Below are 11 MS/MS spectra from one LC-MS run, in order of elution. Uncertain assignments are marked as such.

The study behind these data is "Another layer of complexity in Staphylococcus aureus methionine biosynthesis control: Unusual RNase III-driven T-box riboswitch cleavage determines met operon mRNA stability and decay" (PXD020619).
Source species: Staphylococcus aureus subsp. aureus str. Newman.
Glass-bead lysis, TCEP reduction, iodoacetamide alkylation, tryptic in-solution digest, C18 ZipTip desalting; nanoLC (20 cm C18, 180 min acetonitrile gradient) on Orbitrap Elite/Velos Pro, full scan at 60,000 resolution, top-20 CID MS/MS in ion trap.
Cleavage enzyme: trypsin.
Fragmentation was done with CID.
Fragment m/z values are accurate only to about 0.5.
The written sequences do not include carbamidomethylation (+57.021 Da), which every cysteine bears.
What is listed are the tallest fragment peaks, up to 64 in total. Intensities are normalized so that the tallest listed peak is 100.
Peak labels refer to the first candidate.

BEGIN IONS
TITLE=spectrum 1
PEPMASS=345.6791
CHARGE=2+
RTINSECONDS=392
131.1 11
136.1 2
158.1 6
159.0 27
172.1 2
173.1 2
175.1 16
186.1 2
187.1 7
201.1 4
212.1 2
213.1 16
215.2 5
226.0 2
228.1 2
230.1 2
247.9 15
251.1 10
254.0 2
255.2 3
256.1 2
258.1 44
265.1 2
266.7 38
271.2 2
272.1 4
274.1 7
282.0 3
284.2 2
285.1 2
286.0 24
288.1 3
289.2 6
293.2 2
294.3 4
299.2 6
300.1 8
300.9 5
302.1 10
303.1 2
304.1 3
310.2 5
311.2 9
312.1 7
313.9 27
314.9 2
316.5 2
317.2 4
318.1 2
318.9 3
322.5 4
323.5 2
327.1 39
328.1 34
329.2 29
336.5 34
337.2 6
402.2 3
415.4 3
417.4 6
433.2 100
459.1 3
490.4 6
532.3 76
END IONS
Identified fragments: y_1+ = 175.1 | y_3+ = 289.2 | y_5+ = 433.2 | y_6+ = 532.3 | y_6++ = 266.7 | y_7++ = 302.1 | b_2+ = 159.0 | b_3+ = 258.1 | b_5+ = 402.2 | b_6+ = 459.1 | y_1-NH3+ = 158.1 | y_3-H2O+ = 271.2 | y_3-NH3+ = 272.1 | a_2+ = 131.1 | a_3+ = 230.1 | precursor-H2O++ = 336.5
Likeliest peptide: SAVSGGGR, 80%

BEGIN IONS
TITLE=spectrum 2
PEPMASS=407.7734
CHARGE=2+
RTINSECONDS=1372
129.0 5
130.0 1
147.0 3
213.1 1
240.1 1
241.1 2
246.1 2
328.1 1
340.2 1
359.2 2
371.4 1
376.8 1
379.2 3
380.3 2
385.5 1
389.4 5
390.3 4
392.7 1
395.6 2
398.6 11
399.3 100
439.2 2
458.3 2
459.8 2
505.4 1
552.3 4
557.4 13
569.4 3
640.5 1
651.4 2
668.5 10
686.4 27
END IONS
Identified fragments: y_1+ = 147.0 | y_4+ = 458.3 | y_5+ = 557.4 | y_6+ = 686.4 | b_5+ = 569.4 | b_6+ = 668.5 | y_1-H2O+ = 129.0 | b_5-NH3+ = 552.3 | precursor-H2O++ = 398.6
Likeliest peptide: KEVVLVK, 99%
PTMs: none
Theoretical neutral mass: 813.5324 Da
Cleavages seen: 5 of 6
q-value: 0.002

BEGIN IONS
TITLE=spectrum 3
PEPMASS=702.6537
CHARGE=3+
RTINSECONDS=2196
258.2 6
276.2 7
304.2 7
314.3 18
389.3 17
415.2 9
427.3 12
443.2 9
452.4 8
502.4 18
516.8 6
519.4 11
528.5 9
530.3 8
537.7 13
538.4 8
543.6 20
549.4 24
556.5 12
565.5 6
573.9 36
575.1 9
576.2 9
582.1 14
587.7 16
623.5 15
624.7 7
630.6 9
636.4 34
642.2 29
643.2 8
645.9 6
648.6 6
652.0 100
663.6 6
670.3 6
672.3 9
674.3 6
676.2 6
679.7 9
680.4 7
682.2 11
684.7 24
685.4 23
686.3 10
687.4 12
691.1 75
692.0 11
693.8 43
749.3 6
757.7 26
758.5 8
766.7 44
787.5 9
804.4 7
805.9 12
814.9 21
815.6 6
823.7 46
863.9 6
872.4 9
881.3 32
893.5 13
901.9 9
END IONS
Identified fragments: -
Likeliest peptide: unassigned

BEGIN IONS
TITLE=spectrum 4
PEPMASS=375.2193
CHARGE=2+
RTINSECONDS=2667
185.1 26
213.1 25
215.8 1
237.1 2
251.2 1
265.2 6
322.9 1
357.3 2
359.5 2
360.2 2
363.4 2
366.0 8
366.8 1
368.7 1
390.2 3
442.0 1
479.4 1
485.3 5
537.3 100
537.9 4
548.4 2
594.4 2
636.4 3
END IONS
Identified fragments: -
Likeliest peptide: unknown

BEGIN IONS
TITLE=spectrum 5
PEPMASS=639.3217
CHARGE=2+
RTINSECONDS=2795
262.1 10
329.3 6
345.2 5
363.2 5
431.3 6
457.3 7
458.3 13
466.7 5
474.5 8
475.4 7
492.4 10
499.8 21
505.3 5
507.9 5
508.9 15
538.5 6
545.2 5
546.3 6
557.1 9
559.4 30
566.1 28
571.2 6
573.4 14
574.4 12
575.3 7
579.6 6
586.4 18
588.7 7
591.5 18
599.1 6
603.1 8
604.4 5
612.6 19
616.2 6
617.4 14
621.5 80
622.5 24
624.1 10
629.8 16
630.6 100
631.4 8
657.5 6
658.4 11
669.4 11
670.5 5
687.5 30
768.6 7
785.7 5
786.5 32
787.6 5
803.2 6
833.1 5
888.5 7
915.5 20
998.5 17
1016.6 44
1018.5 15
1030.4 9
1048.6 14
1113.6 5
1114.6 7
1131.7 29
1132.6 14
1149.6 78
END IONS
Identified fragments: -
Likeliest peptide: unassigned

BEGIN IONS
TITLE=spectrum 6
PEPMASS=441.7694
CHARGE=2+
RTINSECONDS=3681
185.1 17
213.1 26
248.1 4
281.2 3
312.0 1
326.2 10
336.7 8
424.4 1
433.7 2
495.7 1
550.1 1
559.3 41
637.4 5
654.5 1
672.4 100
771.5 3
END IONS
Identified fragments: y_2+ = 248.1 | y_6+ = 672.4 | y_6++ = 336.7 | b_3+ = 326.2
Likeliest peptide: IPDVLPTK, 35%

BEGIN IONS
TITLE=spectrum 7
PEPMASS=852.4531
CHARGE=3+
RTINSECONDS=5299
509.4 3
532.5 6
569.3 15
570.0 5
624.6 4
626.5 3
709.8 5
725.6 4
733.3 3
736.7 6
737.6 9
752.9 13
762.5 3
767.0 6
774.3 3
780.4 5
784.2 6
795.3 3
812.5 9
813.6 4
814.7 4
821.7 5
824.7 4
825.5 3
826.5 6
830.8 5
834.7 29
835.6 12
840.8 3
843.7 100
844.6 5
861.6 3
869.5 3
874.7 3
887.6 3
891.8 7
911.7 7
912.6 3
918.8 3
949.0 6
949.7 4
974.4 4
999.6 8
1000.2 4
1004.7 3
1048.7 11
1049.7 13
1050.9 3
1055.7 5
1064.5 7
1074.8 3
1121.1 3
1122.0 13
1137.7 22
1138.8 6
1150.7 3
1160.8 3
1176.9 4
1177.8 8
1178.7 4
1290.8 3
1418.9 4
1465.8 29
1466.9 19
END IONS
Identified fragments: -
Likeliest peptide: none found

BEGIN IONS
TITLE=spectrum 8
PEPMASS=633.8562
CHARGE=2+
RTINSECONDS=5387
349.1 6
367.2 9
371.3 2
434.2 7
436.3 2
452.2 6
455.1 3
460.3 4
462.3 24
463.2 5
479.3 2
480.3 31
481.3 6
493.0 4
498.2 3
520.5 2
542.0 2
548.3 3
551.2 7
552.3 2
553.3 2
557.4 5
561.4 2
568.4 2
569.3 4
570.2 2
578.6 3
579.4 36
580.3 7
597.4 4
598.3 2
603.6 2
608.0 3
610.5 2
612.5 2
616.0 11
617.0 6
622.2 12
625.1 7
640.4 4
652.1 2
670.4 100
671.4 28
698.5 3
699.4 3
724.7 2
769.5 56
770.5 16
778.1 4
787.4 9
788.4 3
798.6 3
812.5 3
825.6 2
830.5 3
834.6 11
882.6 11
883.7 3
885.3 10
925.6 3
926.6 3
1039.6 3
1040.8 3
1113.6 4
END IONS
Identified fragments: -
Likeliest peptide: unknown

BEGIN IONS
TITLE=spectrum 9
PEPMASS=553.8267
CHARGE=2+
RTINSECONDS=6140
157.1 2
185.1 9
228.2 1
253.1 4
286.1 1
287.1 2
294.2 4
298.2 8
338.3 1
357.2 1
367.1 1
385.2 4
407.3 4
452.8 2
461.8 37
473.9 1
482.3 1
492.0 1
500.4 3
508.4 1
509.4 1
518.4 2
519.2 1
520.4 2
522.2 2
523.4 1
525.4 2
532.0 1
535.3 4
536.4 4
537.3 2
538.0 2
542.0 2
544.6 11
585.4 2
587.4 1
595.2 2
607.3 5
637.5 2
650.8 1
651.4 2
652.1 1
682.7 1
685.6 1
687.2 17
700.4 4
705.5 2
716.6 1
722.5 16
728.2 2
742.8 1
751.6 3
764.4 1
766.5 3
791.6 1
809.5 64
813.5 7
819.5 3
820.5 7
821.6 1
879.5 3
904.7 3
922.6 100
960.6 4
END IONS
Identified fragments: -
Likeliest peptide: none found

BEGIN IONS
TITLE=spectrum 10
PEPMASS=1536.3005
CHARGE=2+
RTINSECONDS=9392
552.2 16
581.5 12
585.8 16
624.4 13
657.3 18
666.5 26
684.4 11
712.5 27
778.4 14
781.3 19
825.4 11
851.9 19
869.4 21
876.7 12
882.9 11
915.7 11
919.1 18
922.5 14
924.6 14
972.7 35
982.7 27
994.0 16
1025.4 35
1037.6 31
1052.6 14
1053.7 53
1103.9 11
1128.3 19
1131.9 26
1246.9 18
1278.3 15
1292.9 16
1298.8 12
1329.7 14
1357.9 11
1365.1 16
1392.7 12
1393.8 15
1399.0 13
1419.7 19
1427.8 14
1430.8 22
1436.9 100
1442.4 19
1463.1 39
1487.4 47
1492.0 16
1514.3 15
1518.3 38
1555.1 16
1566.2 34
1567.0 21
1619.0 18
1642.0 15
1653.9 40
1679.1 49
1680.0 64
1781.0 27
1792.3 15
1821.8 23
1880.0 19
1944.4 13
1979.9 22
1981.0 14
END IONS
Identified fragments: -
Likeliest peptide: no reliable match

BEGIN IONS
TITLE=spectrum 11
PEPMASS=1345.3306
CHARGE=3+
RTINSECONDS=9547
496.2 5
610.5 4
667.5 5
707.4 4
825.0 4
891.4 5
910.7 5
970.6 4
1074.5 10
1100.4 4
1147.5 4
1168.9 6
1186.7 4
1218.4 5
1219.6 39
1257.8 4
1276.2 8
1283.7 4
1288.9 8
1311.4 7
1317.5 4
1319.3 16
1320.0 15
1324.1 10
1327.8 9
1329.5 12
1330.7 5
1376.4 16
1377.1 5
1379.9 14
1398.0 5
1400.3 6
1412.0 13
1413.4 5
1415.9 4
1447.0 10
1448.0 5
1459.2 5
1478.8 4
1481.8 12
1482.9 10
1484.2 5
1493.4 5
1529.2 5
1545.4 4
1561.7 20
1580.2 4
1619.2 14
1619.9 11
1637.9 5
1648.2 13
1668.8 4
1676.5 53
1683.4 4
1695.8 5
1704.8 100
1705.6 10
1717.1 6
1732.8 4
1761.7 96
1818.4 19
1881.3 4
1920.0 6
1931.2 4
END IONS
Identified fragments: -
Likeliest peptide: unassigned